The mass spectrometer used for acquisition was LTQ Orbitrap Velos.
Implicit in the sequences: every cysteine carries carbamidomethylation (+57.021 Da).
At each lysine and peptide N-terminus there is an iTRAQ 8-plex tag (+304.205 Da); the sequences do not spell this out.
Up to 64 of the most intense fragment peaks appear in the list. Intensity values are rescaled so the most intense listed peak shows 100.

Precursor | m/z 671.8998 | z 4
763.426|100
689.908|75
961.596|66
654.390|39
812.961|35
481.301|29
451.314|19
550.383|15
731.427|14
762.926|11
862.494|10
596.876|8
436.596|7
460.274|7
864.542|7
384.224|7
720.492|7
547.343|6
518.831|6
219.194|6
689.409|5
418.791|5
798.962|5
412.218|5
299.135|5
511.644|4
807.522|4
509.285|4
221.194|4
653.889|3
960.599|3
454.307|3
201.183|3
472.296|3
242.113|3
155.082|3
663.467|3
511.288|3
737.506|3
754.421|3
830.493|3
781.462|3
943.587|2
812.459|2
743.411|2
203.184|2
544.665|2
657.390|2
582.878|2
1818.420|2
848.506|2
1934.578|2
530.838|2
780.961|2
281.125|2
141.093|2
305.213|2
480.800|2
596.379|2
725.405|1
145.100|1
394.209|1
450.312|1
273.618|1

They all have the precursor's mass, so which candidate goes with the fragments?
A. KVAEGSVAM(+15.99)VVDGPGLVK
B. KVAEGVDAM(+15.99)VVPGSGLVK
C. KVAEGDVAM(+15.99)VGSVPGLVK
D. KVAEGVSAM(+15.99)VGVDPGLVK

B, KVAEGVDAM(+15.99)VVPGSGLVK. Compare the matched b and y ions: 11 for A, 22 for B, 16 for C and 11 for D.

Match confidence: 0.99
Peak identities: 451.314: y1, 550.383: y2, 663.467: y3, 720.492: y4, 807.522: y5, 864.542: y6, 961.596: y7, 481.301: y7++, 530.838: y8++, 653.889: y10++, 689.409: y11++, 737.506: b1, 418.791: b2++, 454.307: b3++, 518.831: b4++, 547.343: b5++, 596.876: b6++, 654.390: b7++, 689.908: b8++, 763.426: b9++, 812.961: b10++, 862.494: b11++, 943.587: y7-H2O, 472.296: y7-H2O++, 754.421: b9-H2O++, 155.082: int(PG), 242.113: int(PGS), 299.135: int(PGSG), 412.218: int(PGSGL), 511.288: int(PGSGLV), 305.213: intact tag